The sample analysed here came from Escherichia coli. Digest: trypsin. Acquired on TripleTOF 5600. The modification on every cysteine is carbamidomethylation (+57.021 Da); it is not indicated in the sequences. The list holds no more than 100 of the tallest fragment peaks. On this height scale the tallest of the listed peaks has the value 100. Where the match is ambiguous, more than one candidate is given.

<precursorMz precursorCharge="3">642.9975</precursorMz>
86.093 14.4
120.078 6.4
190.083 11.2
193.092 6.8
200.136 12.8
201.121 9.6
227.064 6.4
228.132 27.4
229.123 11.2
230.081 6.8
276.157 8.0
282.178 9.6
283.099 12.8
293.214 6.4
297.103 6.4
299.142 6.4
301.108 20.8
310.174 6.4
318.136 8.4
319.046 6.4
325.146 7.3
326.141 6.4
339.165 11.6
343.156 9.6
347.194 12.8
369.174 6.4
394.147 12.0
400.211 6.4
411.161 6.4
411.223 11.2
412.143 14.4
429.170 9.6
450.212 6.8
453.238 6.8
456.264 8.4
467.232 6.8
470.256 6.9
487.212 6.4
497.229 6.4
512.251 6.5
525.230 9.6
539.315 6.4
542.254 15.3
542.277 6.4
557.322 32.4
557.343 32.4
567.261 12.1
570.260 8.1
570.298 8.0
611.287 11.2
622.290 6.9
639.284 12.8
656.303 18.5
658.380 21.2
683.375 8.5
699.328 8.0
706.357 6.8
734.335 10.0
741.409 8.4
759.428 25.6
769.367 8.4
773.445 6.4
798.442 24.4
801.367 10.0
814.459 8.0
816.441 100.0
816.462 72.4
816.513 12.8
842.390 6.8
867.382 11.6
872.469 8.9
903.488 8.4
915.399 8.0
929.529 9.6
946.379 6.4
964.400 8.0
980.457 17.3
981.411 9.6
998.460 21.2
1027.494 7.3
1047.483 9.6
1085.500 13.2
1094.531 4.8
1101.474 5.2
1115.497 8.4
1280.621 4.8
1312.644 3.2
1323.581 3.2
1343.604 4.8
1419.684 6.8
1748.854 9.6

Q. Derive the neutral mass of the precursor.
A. It comes to 1925.971 Da, via (m/z − 1.00728) × 3.

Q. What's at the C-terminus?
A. Lysine [K].

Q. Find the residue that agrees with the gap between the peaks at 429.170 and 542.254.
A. The distance between the peaks is 113.084, which fits the residue mass of leucine or isoleucine (L/I), 113.084.

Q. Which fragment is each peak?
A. 276.157 (y2+), 347.194 (y3+), 658.380 (y6+), 759.428 (y7+), 816.441 (y8+), 929.529 (y9+), 429.170 (b4+), 542.254 (b5+), 656.303 (b6+), 998.460 (b9+), 539.315 (y5-H2O+), 741.409 (y7-H2O+), 798.442 (y8-H2O+), 400.211 (y8-NH3++), 456.264 (y9-H2O++), 411.161 (b4-H2O+), 412.143 (b4-NH3+), 525.230 (b5-NH3+), 639.284 (b6-NH3+), 867.382 (b8-NH3+), 980.457 (b9-H2O+), 1094.531 (b10-NH3+), 411.223 (int(PLAE))

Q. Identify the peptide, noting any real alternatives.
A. DGQQLNLDNIGTTPLAEK
Certainty: near certain

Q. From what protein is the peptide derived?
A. Uncharacterized protein YjjA (yjjA, P18390), residues 129 to 146.

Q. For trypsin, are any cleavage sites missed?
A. Zero.

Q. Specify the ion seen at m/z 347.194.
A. Ion y3+ is the peak at m/z 347.194: the last 3 residues (AEK), charge 1+.